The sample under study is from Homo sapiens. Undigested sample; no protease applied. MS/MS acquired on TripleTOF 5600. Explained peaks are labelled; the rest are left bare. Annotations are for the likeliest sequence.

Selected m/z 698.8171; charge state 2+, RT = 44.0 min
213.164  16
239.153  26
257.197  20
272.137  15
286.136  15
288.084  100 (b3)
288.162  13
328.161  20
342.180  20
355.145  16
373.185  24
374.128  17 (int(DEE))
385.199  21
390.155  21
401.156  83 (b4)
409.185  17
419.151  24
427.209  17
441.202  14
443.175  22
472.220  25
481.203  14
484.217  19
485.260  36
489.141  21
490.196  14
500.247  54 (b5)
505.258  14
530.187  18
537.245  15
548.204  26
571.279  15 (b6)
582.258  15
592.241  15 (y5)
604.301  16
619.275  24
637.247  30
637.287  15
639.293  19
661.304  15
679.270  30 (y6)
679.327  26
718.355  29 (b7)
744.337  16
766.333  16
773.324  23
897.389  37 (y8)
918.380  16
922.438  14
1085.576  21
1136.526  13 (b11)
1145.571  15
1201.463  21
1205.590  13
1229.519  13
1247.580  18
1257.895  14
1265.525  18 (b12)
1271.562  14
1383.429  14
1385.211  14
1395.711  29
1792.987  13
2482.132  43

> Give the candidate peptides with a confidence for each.
DGDLVAFSSDEEL (confidence 99%)

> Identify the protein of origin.
Sequestosome-1 (SQSTM1, Q13501), residues 71 to 83.

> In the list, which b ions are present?
b3, b4, b5, b6, b7, b11 and b12.

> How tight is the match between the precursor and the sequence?
m/z calculated: 698.8094. Resulting error: +11.1 ppm.